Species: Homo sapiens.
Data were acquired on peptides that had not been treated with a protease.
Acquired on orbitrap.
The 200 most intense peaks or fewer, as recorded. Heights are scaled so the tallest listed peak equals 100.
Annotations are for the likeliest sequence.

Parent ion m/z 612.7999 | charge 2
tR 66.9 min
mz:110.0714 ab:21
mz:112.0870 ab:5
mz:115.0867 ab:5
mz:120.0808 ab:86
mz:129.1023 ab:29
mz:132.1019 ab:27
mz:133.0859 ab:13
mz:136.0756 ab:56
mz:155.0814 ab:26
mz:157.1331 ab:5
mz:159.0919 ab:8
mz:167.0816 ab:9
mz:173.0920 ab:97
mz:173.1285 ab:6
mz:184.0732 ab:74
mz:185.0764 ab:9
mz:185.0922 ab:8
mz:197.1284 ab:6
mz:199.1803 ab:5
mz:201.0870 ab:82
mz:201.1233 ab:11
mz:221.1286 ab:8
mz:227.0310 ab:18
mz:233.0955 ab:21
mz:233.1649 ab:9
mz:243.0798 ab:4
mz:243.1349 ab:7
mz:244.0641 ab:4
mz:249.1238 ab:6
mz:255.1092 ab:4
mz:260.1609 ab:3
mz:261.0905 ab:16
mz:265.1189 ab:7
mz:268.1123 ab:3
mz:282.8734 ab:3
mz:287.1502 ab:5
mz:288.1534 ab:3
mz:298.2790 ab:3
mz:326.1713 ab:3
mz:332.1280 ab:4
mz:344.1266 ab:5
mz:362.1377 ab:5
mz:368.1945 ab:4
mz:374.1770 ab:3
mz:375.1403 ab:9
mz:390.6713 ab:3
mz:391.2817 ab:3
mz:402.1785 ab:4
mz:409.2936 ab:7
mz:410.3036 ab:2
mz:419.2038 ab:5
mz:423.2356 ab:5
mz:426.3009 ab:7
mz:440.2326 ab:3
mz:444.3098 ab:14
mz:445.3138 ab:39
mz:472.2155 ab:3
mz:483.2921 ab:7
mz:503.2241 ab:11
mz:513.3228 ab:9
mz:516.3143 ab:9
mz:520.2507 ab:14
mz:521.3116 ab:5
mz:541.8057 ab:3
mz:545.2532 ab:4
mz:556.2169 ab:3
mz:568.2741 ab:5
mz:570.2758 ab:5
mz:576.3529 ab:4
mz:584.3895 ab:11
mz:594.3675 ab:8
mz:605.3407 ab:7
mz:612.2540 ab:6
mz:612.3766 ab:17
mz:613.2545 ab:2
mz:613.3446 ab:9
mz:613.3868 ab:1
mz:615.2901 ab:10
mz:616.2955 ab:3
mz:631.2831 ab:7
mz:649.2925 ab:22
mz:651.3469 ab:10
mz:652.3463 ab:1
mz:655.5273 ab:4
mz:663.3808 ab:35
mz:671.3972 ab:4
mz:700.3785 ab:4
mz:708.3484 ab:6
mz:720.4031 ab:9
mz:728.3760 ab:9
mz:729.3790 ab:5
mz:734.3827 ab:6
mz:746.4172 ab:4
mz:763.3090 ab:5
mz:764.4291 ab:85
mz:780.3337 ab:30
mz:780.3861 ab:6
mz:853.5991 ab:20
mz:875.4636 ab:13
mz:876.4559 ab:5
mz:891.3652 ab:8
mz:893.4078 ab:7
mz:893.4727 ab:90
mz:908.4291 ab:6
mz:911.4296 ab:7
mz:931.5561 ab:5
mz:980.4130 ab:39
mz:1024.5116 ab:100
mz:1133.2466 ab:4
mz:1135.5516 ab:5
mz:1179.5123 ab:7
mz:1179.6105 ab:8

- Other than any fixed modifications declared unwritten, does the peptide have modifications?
  Negative.

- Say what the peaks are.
  132.10 -> y1 +L, 516.31 -> y4 +RDI, 663.38 -> y5 +F, 764.43 -> y6 +T, 893.47 -> y7 +E, 1024.51 -> y8 +M, 201.09 -> b2 +AE, 332.13 -> b3 +M, 980.41 -> b8, 746.42 -> y6-H2O, 875.46 -> y7-H2O, 1135.55 -> y9-H2O, 568.27 -> y9-H2O(2+), 173.09 -> a2, 221.13 -> internal TF-CO, 233.10 -> internal EM-CO, 243.08 -> internal EM-H2O, 249.12 -> internal TF, 261.09 -> internal EM, 344.13 -> internal MET-H2O, 362.14 -> internal MET, 419.20 -> internal FRD, 520.25 -> internal TFRD, 112.09 -> imm. R-NH3, 120.08 -> imm. F

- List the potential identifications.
  AEMETFRDIL
Estimated probability: 0.99